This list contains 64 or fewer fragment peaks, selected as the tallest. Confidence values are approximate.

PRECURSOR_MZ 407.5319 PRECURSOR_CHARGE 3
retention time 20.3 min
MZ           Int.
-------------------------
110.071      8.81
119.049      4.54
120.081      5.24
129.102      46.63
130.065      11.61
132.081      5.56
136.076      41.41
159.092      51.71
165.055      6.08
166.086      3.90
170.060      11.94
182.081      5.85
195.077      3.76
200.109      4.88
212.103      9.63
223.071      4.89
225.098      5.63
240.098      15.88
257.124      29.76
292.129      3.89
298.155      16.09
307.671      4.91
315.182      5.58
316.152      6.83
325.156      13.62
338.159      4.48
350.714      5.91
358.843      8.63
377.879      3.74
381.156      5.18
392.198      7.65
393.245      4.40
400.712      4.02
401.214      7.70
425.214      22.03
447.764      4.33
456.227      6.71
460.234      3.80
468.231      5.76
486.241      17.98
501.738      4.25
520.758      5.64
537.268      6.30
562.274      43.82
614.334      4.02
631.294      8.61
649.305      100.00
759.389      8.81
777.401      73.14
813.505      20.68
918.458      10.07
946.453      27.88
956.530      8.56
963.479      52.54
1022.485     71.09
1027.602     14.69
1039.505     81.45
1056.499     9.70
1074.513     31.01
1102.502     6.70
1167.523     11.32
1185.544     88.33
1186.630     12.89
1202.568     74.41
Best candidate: EQWKSHRSY, probability 0.99
Chemical formula: C54H77N17O16
Intensity explained: 57%
Bond coverage: 6 of 8
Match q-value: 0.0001
Order not fixed by the main ion series: E1-Q2, R7-S8
Peaks accounted for: 110.071 = Imm-H | 136.076 = Imm-Y | 159.092 = Imm-W | 182.081 = y1 | 225.098 = internal SH | 240.098 = b2-H2O | 315.182 = internal WK | 316.152 = y5-H2O++ | 325.156 = y5++ | 425.214 = y3 | 468.231 = b7-NH3++ | 537.268 = y8-H2O++ | 562.274 = y4 | 631.294 = y5-H2O | 649.305 = y5 | 759.389 = y6-H2O | 777.401 = y6 | 946.453 = y7-NH3 | 963.479 = y7 | 1022.485 = b8-NH3 | 1039.505 = b8 | 1074.513 = y8-NH3

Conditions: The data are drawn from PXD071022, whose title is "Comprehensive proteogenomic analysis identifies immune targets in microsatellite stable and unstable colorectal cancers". The sample was taken from Homo sapiens. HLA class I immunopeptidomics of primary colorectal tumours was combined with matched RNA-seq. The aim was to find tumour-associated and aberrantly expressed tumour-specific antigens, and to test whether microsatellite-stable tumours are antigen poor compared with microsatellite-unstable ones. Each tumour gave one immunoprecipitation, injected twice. Experimental condition: material: primary tumor tissue (colon); clinical group: colorectal adenocarcinoma; extract: HLA class I peptides (W6/32 immunoprecipitation). No protease step here; the peptides were measured undigested. The mass spectrometer used for acquisition was Orbitrap Ascend.